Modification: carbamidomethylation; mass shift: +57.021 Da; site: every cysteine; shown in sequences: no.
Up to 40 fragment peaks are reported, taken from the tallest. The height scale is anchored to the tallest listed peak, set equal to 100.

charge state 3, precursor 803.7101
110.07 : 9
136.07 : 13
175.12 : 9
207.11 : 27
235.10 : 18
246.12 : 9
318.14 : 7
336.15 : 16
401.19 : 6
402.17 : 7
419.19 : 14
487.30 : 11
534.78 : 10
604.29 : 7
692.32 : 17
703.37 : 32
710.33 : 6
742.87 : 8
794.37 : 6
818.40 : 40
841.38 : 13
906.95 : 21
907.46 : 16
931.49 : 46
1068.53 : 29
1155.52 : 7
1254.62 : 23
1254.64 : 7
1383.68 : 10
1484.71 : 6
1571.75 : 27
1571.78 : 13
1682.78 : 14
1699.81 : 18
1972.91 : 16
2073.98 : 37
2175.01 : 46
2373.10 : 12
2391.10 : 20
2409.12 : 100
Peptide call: AYTTCLQSTEWHIDSELAAGR - firm, 99%
PTMs: only the fixed ones
Elemental formula: C103H157N29O36S
Error: +0.7 ppm
Cleavages seen: 14 of 20
Fragment assignments:
  110.07 immonium H
  136.07 immonium Y
  207.11 a2
  235.10 b2
  318.14 b3-18
  336.15 b3
  401.19 y8-17^2+
  419.19 b4-18
  487.30 y5
  534.78 y10^2+
  703.37 y7
  710.33 b6
  742.87 y13^2+
  818.40 y8
  906.95 y16^2+
  931.49 y9
  1068.53 y10
  1254.62 y11
  1383.68 y12
  1484.71 y13
  1571.75 y14
  1682.78 y15-17
  1699.81 y15
  1972.91 y17
  2073.98 y18
  2175.01 y19
  2409.12 precursor

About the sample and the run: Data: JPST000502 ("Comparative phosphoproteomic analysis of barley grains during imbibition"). Sample details: organism: Hordeum vulgare; strain: Golden Promise; material: embryo; extract: phosphopeptide enrichment (HAMMOC, titania). Digestion was done with trypsin. The instrument used was TripleTOF 5600.